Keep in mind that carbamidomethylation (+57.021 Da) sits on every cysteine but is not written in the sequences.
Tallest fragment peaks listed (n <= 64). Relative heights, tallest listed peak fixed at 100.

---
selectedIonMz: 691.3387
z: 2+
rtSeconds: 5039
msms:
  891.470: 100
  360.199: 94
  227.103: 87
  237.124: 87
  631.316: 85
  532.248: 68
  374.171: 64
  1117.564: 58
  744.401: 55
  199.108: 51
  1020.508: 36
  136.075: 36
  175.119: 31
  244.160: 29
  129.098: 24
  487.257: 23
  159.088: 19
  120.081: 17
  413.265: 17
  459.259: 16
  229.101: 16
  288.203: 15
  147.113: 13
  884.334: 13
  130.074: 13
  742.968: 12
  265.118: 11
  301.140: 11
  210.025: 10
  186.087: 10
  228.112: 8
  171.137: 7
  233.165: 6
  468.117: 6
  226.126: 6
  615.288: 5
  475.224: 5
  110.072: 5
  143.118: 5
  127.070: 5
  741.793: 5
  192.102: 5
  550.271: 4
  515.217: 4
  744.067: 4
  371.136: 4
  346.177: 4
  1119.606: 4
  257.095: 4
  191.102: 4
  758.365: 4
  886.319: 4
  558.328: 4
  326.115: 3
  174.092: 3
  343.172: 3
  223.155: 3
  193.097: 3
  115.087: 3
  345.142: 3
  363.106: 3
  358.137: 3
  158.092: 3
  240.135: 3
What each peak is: {"120.081": "immonium F", "136.075": "immonium Y", "158.092": "y1-17", "175.119": "y1", "186.087": "int(GQ)", "199.108": "int(PE-28)", "227.103": "int(PE)", "237.124": "a2", "265.118": "b2", "343.172": "y3-17", "358.137": "int(GDGQ)", "360.199": "y3", "374.171": "int(PEF)", "475.224": "y4", "487.257": "int(PEFI)", "515.217": "y5-17", "532.248": "y5", "631.316": "y6", "744.401": "y7", "891.470": "y8", "1020.508": "y9", "1117.564": "y10"}
Shortlist:
1. TYPEFIVGDGQR [firm, 99%]
Elemental formula: C62H92N16O20
Precursor mass error: -3.3 ppm
Bond coverage: 9 of 11
Observed mass: 1380.663 Da
Peptide ends: one end was not made by the enzyme
Residues the ladder does not order: T1-Y2, G10-Q11

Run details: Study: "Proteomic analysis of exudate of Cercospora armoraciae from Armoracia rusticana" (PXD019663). The specimen is from Cercospora armoraciae. Recorded for this sample: material: hyphal exudate droplets; medium: potato dextrose agar; time: 20 days growth. Digestion was done with trypsin. Instrument | Orbitrap Fusion Lumos.